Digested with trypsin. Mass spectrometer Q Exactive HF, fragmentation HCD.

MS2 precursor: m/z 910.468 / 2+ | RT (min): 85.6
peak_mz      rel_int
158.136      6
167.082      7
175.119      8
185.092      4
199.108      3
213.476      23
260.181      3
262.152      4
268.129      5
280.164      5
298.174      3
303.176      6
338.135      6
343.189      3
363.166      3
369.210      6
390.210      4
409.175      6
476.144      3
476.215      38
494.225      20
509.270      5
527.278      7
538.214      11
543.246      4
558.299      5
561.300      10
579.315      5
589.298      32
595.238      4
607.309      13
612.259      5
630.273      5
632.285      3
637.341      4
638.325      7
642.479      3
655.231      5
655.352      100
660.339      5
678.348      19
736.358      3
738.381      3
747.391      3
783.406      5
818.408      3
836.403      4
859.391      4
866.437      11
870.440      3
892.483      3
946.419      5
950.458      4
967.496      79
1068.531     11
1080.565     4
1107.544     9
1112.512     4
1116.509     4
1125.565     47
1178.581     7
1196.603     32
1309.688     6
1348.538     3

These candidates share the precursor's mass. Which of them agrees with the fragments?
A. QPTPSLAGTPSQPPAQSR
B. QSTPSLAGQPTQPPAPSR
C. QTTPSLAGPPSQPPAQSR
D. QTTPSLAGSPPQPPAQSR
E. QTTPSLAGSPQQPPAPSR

A, QPTPSLAGTPSQPPAQSR.

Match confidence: 0.99
Interpreted peaks: int(PS-H2O) at 167.082, y1 at 175.119, int(PS) at 185.092, int(PT) at 199.108, y2 at 262.152, int(PSL-H2O) at 280.164, int(PSL) at 298.174, y3 at 390.210, b5-NH3 at 494.225, y5 at 558.299, b6-NH3 at 607.309, y6-H2O at 637.341, y6-NH3 at 638.325, y6 at 655.352, b7-NH3 at 678.348, y15-H2O++ at 738.381, y15++ at 747.391, y7 at 783.406, y8 at 870.440, y9-NH3 at 950.458, y9 at 967.496, y10 at 1068.531, y11-H2O at 1107.544, y11 at 1125.565, y12-H2O at 1178.581, y12 at 1196.603, y13 at 1309.688